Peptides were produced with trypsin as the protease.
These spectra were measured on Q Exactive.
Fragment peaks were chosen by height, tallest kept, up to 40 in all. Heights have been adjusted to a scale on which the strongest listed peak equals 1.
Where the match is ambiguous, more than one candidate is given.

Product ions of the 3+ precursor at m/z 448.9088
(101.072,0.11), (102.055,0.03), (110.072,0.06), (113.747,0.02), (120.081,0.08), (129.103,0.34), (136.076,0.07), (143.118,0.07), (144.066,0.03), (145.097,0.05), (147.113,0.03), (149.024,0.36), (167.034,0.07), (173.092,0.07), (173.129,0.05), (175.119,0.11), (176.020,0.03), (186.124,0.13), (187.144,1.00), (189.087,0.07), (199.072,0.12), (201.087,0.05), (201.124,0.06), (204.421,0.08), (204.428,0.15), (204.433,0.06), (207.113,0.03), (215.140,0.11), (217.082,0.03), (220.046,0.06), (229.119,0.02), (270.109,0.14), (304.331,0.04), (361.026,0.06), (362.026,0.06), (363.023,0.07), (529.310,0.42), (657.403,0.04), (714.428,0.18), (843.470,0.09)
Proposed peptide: TLDTAEGKPGSLR [very strong, 99%]
Modified residues: none | Calculated monoisotopic mass: 1343.7045 Da | Mass error: +0.1 ppm | Share of listed intensity explained: 57% | Bonds covered: 6 of 12 | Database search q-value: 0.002 | Observed mass: 1343.705 Da
Ions assigned:
m/z 102.055: imm E
m/z 145.097: internal TA-CO
m/z 173.092: internal TA
m/z 173.129: internal SL-CO
m/z 175.119: y(1)
m/z 186.124: internal GK
m/z 187.144: a(2)
m/z 189.087: internal DT-CO
m/z 199.072: internal DT-H2O
m/z 201.087: internal AE
m/z 201.124: internal SL
m/z 215.140: b(2)
m/z 217.082: internal DT
m/z 229.119: internal LD
m/z 529.310: y(5)
m/z 657.403: y(6)
m/z 714.428: y(7)
m/z 843.470: y(8)